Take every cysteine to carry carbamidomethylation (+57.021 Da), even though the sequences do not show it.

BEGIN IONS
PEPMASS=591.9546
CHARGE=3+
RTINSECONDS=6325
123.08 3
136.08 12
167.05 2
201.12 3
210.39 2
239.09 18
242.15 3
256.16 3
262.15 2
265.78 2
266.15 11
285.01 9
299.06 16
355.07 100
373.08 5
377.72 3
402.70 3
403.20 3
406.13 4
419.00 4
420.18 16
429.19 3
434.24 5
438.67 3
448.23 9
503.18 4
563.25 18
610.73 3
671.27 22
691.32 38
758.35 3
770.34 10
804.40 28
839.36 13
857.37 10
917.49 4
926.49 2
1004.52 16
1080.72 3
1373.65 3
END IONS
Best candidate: M[Oxidation]EEPPAVSLLQDWSR (near certain)
Modified residues: oxidation on M1
Formula: C77H120N20O26S
Calculated mass: 1772.8403 Da
Error: +0.9 ppm
Explained intensity: 47%
Cleavages seen: 10 of 14
From protein: Spindlin interactor and repressor of chromatin-binding protein (SPINDOC, Q9BUA3)
Location: 330-344
Organism: Homo sapiens
Stretches of unproven order: M1-E3, P5-A6, S14-R15
Fragment annotation:
691.32  y5
804.40  y6
671.27  b6
563.25  y4
1004.52  y8
839.36  b8-H2O
266.15  int. PPA
857.37  b8
770.34  b7
448.23  y3
406.13  b3
503.18  b4
917.49  y7
402.70  y6++
201.12  int. SL
242.15  int. LQ
262.15  y2

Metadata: The sample comes from Homo sapiens. Conditions of this sample: strain: U2OS; treatment: hydroxyurea; time: 2 h; extract: His10-SUMO-2 conjugate purification (denaturing). Digestion was done with trypsin. The method of fragmentation was HCD.